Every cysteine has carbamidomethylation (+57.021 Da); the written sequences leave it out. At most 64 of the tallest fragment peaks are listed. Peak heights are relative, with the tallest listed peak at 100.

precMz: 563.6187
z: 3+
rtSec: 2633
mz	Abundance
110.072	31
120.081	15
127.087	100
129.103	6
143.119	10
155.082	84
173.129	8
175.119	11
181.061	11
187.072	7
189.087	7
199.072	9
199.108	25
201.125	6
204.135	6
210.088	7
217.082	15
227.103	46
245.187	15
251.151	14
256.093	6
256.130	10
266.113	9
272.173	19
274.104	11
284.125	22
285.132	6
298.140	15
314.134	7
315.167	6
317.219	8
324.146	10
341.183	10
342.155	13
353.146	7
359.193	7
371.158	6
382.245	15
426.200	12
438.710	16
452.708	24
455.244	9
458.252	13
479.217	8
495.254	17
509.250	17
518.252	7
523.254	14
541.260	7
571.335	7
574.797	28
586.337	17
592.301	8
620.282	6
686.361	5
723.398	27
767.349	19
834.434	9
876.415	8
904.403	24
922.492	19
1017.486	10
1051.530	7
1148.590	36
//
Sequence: GPESGLPEAQHGFHLL
P(correct): 99%
PTMs: none
Precursor mass error: +1.4 ppm
Intensity explained: 68%
Bonds covered: 10 of 15
From protein: KICSTOR complex protein kaptin (KPTN, Q9Y664)
Species: Homo sapiens
Order not shown by the fragments: G1-P2, G5-L6, A9-Q10, G12-F13
Assigned peaks:
  110.072 imm(H)
  120.081 imm(F)
  127.087 a2
  155.082 b2
  189.087 int(ES-CO)
  199.072 int(ES-H2O)
  199.108 int(PE-CO)
  217.082 int(ES)
  227.103 int(PE)
  245.187 y2
  251.151 int(HL)
  256.093 int(ESG-H2O)
  256.130 a3
  266.113 b3-H2O
  274.104 int(ESG)
  284.125 b3
  298.140 int(PEA)
  314.134 int(PES)
  342.155 int(HGF)
  353.146 b4-H2O
  371.158 b4
  382.245 y3
  426.200 int(PEAQ)
  455.244 int(GFHL)
  479.217 int(HGFH)
  523.254 b6-H2O
  541.260 b6
  574.797 y10++
  586.337 y5
  620.282 int(PEAQHG)
  723.398 y6
  834.434 y7-NH3
  922.492 y8
  1051.530 y9
  1148.590 y10

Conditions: organism=Homo sapiens. The data were collected using HCD fragmentation.